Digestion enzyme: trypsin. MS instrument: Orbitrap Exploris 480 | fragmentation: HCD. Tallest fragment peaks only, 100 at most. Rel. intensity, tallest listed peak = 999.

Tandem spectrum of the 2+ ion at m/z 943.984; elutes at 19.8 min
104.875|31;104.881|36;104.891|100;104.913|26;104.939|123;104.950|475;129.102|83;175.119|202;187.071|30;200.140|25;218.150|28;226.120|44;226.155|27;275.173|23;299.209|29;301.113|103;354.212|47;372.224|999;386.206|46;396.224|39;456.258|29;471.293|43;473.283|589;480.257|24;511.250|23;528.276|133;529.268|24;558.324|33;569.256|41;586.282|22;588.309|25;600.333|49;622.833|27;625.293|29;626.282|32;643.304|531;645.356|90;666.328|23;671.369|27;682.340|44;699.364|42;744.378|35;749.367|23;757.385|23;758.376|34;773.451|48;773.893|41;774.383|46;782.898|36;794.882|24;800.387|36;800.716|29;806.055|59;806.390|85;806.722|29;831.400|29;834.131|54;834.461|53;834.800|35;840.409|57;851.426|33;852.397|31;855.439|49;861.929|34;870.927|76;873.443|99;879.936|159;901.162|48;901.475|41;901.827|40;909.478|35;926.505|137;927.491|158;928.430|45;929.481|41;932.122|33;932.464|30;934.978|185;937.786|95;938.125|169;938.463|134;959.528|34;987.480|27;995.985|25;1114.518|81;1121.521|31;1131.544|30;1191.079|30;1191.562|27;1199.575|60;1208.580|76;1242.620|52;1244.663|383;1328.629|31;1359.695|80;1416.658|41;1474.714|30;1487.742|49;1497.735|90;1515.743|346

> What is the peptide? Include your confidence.
KGINDDPSTWKSSVPGAK [high]

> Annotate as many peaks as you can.
129.102 -> y1-18 | 200.140 -> y2-18 | 218.150 -> y2 | 226.120 -> internal-PGA | 275.173 -> y3 | 299.209 -> b3 | 354.212 -> y4-18 | 372.224 -> y4 | 396.224 -> b4-17 | 471.293 -> y5 | 511.250 -> b5-17 | 528.276 -> b5 | 558.324 -> y6 | 622.833 -> y12^2 | 625.293 -> b6-18 | 626.282 -> b6-17 | 643.304 -> b6 | 645.356 -> y7 | 749.367 -> b14-18^2 | 758.376 -> b14^2 | 773.451 -> y8 | 794.882 -> y15^2 | 851.426 -> y16^2 | 861.929 -> b17-18^2 | 870.927 -> b17^2 | 879.936 -> y17^2 | 928.430 -> b9 | 934.978 -> parent-18^2 | 959.528 -> y9 | 1114.518 -> b10 | 1242.620 -> b11 | 1244.663 -> y12 | 1359.695 -> y13 | 1474.714 -> y14 | 1487.742 -> a14 | 1497.735 -> b14-18 | 1515.743 -> b14

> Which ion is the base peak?
The peak at m/z 372.224 is y4: the last 4 residues (PGAK), charge 1+.

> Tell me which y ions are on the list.
y2, y3, y4, y5, y6, y7, y8, y9, y12, y13, y14, y15, y16 and y17.